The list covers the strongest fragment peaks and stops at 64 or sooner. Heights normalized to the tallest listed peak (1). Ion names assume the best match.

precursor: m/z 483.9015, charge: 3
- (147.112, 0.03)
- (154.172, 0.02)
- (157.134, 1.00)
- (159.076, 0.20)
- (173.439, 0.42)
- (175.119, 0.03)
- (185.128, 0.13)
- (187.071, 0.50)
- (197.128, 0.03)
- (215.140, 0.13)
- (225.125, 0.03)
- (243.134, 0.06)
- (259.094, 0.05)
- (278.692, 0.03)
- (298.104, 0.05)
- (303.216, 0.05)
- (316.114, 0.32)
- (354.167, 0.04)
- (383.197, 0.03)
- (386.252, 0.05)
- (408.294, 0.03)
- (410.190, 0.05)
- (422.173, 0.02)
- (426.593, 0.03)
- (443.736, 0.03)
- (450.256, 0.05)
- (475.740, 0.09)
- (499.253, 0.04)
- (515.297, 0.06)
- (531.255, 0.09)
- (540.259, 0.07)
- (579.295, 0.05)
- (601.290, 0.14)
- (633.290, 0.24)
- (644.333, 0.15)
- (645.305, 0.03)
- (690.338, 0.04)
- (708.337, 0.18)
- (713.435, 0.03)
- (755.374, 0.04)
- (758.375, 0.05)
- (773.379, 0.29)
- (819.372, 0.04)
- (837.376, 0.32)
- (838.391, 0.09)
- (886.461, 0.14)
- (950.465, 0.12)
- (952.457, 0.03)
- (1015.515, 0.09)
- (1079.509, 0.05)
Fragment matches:
147.112	y1
303.216	y2
450.256	y3
579.295	y4
708.337	y5
837.376	y6
950.465	y7
475.740	y7^2
1079.509	y8
540.259	y8^2
633.290	y10^2
185.128	b2
386.252	y3-CH4SO
515.297	y4-CH4SO
773.379	y6-CH4SO
819.372	y6-H2O
410.190	y6-H2O^2
886.461	y7-CH4SO
443.736	y7-CH4SO^2
1015.515	y8-CH4SO
531.255	y8-H2O^2
601.290	y10-CH4SO^2
157.134	a2
159.076	int. GE-CO
187.071	int. GE
215.140	int. EL-CO
225.125	int. EL-H2O
243.134	int. EL
259.094	int. EE
298.104	int. GEE-H2O
316.114	int. GEE
First choice: AIGEELEEEM[+15.9949]RK 99%
Formula: C59H100N16O24S
Theoretical neutral mass: 1448.6817 Da
Precursor error: +0.7 ppm
Intensity explained: 80%
Backbone bonds with an ion: 9 of 11
From protein: Global transcriptional regulator CodY (codY, Q18BE1)
Taxon: Clostridioides difficile
Observed mass: 1448.683 Da
Order not fixed by the main ion series: A1-I2, G3-E4

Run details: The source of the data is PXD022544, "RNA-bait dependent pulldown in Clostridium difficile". Species of origin: Clostridioides difficile 630. Sample conditions: strain: 630; material: cell lysate; extract: RNA-bait pull-down eluate (streptavidin beads). Digestion enzyme: trypsin. Peptides were fragmented with HCD and the spectra were recorded on Orbitrap Fusion.